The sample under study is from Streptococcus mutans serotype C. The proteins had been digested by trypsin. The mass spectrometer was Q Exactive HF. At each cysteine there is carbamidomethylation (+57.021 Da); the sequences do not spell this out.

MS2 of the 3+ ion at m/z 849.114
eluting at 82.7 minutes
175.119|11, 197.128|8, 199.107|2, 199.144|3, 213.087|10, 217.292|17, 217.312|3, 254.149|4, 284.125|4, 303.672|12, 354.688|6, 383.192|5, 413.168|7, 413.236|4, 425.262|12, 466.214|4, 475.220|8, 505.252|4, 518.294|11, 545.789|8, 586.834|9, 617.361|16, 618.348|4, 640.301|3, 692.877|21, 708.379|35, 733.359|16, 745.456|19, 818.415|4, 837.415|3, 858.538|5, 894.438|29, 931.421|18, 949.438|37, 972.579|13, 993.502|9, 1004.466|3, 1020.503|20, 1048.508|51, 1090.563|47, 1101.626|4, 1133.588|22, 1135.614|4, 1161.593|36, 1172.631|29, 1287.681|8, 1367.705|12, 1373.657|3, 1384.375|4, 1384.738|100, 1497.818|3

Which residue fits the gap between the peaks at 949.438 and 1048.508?
A residue mass of 99.068, that of valine (V), matches the observed gap of 99.070.

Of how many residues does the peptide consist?
Residues: 22.

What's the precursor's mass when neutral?
Result 2544.320 Da; calc: (m/z − 1.00728) × 3.

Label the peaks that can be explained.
[(175.119, "y1 +R"), (518.294, "y4 +TLE"), (617.361, "y5 +V"), (745.456, "y6 +K"), (858.538, "y7 +L"), (972.579, "y8 +N"), (1101.626, "y9 +E"), (586.834, "y10^2+ +A"), (1287.681, "y11 +D"), (1384.738, "y12 +P"), (692.877, "y12^2+"), (1497.818, "y13 +I"), (505.252, "b4"), (733.359, "b6 +LD"), (949.438, "b8 +DT"), (475.220, "b8^2+"), (1048.508, "b9 +V"), (1161.593, "b10 +I"), (1373.657, "b12 +PD"), (1367.705, "y12-NH3"), (931.421, "b8-H2O"), (466.214, "b8-H2O^2+"), (1020.503, "a9"), (1133.588, "a10"), (213.087, "int PD"), (284.125, "int PDA"), (413.168, "int PDAE")]

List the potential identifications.
RYANLDDTVIPDAENLKVTLER (confidence 99%)
Apparently also in the isolation window: VVCTGDFKFDWTPVGEPADIHR [z=3] - b2 199.144, y3 425.262, y6 708.379, y7 837.415, y8 894.438, y10 1090.563